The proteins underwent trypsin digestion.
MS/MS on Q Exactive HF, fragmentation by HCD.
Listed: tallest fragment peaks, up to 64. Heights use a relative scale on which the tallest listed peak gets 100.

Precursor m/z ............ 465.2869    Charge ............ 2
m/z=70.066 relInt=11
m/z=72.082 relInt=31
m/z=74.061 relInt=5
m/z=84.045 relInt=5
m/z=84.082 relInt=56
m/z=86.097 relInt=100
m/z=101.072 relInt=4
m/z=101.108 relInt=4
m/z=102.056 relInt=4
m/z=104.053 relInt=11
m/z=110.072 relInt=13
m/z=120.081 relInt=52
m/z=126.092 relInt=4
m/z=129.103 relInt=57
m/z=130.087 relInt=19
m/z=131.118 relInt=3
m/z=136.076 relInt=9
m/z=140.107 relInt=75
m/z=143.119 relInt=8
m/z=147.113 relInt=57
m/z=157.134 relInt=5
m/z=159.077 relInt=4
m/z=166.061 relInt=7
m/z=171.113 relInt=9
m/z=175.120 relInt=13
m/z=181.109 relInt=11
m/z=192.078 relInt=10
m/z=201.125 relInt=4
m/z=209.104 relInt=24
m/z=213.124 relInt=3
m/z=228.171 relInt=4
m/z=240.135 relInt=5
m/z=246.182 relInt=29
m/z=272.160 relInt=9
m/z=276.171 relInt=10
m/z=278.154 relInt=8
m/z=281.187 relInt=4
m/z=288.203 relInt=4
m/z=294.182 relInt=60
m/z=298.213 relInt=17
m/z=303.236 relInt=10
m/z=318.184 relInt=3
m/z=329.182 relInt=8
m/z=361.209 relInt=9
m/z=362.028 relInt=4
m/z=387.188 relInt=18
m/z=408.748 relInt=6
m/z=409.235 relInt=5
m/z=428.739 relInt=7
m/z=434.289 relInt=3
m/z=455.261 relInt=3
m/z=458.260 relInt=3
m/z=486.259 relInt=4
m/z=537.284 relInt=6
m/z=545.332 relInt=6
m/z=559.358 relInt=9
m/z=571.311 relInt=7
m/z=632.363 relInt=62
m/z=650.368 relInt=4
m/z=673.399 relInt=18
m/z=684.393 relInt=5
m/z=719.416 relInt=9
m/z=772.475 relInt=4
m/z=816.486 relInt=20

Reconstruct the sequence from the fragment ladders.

With m/z 465.2869 and charge 2+, the precursor has a neutral mass of 928.559 Da.

For the y series, read from the C-terminus and start from water plus a proton (19.018):
y1 147.113: +128.095 = K
y2 246.182: +99.069 = V
y3 361.209: +115.027 = D
y? 545.332: +184.123 = a gap (could be A + L/I, in either order)
y? 632.363: +87.031 = S
y? 816.486: +184.123 = a gap (could be A + L/I, in either order)
What is left from the last y ion to MH+: 113.08 = L/I

We read the b series from the N-terminus, starting from a proton (1.007):
b? 298.213: +297.206 = a gap, left open
b? 684.393: +386.180 = a gap, left open
What is left from the last b ion to MH+ less water: 227.16 = a gap (could be K + V, in either order)

These steps get as far as L(184.123 Da)S(184.123 Da)DVK, leaving the gaps open. I and L are not distinguished.

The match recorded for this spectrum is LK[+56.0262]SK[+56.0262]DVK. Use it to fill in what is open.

184.123: K[+56.0262], 184.121 by calculation
184.123: K[+56.0262], 184.121 by calculation
The peptide's calculated mass is 928.559 Da.

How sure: 90%
Marked peaks:
- 147.113: y1
- 246.182: y2
- 361.209: y3
- 545.332: y4
- 632.363: y5
- 816.486: y6
- 408.748: y6++
- 298.213: b2
- 684.393: b5
- 129.103: y1-H2O
- 130.087: y1-NH3
- 228.171: y2-H2O
- 281.187: b2-NH3
- 387.188: int(SK[+56.0262]D)
- 486.259: int(SK[+56.0262]DV)
- 571.311: int(K[+56.0262]SK[+56.0262]D)
- 72.082: V immonium
- 84.082: K-NH3 immonium
- 86.097: L/I immonium
- 101.108: K immonium